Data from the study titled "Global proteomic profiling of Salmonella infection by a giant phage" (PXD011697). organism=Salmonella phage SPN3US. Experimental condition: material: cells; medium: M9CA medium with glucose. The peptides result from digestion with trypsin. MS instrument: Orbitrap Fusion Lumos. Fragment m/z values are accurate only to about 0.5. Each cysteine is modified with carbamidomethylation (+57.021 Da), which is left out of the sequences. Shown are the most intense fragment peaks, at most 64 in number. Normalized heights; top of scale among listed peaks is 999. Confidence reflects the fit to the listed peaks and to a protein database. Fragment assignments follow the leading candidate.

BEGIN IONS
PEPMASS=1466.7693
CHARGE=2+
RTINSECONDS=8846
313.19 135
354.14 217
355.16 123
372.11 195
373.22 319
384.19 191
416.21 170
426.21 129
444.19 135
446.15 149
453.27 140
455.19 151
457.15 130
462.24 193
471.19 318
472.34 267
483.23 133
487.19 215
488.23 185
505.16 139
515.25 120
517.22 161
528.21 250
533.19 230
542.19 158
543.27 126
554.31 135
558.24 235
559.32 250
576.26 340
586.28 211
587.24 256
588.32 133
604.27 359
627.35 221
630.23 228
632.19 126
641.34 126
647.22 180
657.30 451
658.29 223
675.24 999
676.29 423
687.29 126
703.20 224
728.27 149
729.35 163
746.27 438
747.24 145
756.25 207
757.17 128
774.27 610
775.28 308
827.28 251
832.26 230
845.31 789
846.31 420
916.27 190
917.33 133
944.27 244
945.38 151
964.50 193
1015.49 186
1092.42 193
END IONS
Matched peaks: y3 373.22, y5 587.24, y8 964.50, y9 1092.42, b5 462.24, b6 533.19, b7 604.27, b8 675.24, b9 774.27, b10 845.31, b11 944.27, b12 1015.49, y4-17 455.19, b5-18 444.19, b6-18 515.25, b7-18 586.28, b8-18 657.30, b9-18 756.25, b10-18 827.28, a6 505.16, a7 576.26, a8 647.22, a9 746.27, y5 M+1 588.32, b8-18 M+1 658.29, b8 M+1 676.29, b9-18 M+1 757.17, b9 M+1 775.28, b10 M+1 846.31, b11 M+1 945.38
Ranked matches:
#1 FGVSAAAAVAVAAGPAEAAEEKTEFDVILK 90%
PTMs: none
Molecular formula: C132H210N32O43
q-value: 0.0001